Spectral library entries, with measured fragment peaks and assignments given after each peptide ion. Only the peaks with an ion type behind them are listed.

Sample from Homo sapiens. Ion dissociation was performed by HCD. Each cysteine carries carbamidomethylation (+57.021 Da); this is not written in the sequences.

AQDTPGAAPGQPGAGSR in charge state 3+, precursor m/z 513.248
155.081 9 int PG
169.097 1 int AP
172.108 12 a2
175.119 2 y1
183.076 4 b2-NH3
200.103 8 b2
217.082 5 int DT
226.119 9 int QP
272.645 4 y6++
283.140 44 int PGQ
297.156 9 int PGAA
315.129 3 b3
319.173 4 y3
354.177 7 int APGQ
390.209 4 y4
405.199 1 y9-NH3++
413.713 6 y9++
416.177 7 b4
447.231 17 y5
449.228 2 y10++
451.233 1 int PGAAPG
495.219 3 b5-H2O
526.276 2 y6-H2O
527.262 1 y6-NH3
544.284 100 y6
552.240 1 b6-H2O
570.252 3 b6
623.279 7 b7-H2O
641.289 7 b7
672.342 3 y7
694.316 11 b8-H2O
712.326 16 b8
729.364 7 y8
826.416 21 y9
994.465 3 b11
Confidence: confident, 99%

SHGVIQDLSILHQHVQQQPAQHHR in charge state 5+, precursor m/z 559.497
101.071 31 imm. Q
110.072 51 imm. H
173.128 14 int LS-CO
175.119 28 y1
201.123 29 int LS
225.098 41 b2
244.092 7 int QD
251.151 8 int LH
282.119 9 b3
312.178 11 y2
353.193 8 a4
357.177 7 int IQD
373.197 12 y6++
381.189 46 b4
425.725 10 b8++
449.237 11 y3
494.272 48 b5
544.274 42 y13+++
577.296 9 y4
581.967 31 y14+++
614.817 12 y10++
619.663 10 y15+++
619.997 14 y15+++ M+1
622.329 11 b6
648.674 67 y16+++
649.008 100 y16+++ M+1
683.348 12 y11++
724.709 43 y18+++
737.358 97 b7
745.385 76 y6
767.396 9 y19+++
815.906 14 y13++
816.406 24 y13++ M+1
850.441 9 b8
937.469 8 b9
Confidence: confident, 99%

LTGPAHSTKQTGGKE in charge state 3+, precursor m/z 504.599
101.071 8 imm. Q
102.055 18 imm. E
110.071 62 imm. H
127.087 16 int GP-CO
130.050 13 y1-H2O
148.060 23 y1
155.081 18 int GP
186.124 43 int GK
187.144 99 a2
197.128 15 b2-H2O
215.139 40 b2
226.117 7 int GPA
243.145 9 int GGK
254.149 16 b3-H2O
276.154 18 y2
301.150 7 y6-H2O++
363.176 17 int GPAH
390.197 23 y4
414.214 8 y12+++
433.221 15 y13+++
454.238 14 int HSTK
491.241 28 y5
527.765 19 y10-H2O++
536.773 44 y10++
602.275 16 y6-NH3
620.819 38 y12++
640.317 26 y13-H2O++
649.328 100 y13++
690.843 16 y14-H2O++
699.852 96 y14++
747.390 15 y7
848.442 19 y8
935.480 48 y9
1072.530 24 y10
1143.576 8 y11
Confidence: confident, 99%

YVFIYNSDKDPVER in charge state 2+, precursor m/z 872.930
120.081 21 imm. F
136.075 33 imm. Y
175.119 19 y1
197.129 2 int PV
233.165 19 int FI-CO
235.144 46 a2
247.145 4 int VF
261.158 7 int FI
263.138 56 b2
278.115 3 int YN
287.138 2 y2-NH3
304.164 2 y2
360.228 2 int VFI
392.200 2 b3-H2O
410.207 37 b3
483.260 4 y4-NH3
500.282 100 y4
523.295 6 b4
530.253 3 y9++
611.788 12 y10++
615.322 12 y5
668.336 5 y11++
733.359 2 y12-NH3++
741.861 17 y12++
743.402 13 y6
858.437 4 y7
864.426 2 precursor-NH3++
945.454 11 y8
984.458 2 b8-H2O
1042.483 5 y9-NH3
1059.501 19 y9
1205.543 6 y10-NH3
1222.570 30 y10
1245.583 6 b10
1335.643 8 y11
1482.738 7 y12
Confidence: confident, 99%